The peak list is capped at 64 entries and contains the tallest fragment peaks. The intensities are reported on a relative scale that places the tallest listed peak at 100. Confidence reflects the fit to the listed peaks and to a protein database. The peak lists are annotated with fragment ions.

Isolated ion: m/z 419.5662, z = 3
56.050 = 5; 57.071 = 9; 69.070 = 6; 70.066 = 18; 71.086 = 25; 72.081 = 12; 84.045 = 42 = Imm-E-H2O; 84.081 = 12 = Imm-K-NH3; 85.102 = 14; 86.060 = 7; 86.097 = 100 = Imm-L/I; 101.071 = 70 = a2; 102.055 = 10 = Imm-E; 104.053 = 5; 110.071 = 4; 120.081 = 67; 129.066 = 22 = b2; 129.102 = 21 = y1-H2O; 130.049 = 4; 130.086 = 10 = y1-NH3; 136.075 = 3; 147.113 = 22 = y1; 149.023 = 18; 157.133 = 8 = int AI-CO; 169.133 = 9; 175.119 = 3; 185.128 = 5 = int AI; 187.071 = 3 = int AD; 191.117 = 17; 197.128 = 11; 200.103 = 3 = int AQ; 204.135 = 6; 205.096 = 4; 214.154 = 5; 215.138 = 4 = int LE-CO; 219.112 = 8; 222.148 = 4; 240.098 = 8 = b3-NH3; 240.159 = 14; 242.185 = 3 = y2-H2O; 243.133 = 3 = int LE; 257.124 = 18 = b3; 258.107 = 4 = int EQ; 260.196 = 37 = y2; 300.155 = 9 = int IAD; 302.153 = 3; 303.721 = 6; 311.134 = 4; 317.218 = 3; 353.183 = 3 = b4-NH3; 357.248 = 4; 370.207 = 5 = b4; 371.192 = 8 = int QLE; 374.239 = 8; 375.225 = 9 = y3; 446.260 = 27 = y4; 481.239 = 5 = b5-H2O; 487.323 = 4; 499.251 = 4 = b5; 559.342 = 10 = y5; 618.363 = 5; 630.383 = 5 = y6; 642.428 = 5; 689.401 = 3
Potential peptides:
* GAQLEQAIADLK (confident)
Mods: none
Chemical formula: C54H93N15O19
Precursor error: -0.4 ppm
Intensity explained: 60%
Bond coverage: 10 of 11
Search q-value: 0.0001
Stretches of unproven order: G1-A2
Likely interfering peptide: FAMIGLGK [z=2] - y2 204.135, b2 219.112, y3 317.218, y4 374.239, y5 487.323, y6 618.363, y7 689.401

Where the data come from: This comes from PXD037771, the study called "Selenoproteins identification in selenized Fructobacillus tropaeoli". The specimen is from Fructobacillus tropaeoli. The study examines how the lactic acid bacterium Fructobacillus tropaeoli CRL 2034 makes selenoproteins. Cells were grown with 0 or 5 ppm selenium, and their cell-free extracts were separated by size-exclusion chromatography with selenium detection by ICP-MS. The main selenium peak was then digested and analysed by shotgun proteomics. The sample: strain: CRL 2034; material: cell-free extract; medium: MRSf; time: 24 h growth; extract: size-exclusion chromatography selenium peak fraction, trypsin digest. The proteins underwent trypsin digestion. Which instrument and fragmentation? Q Exactive HF and HCD.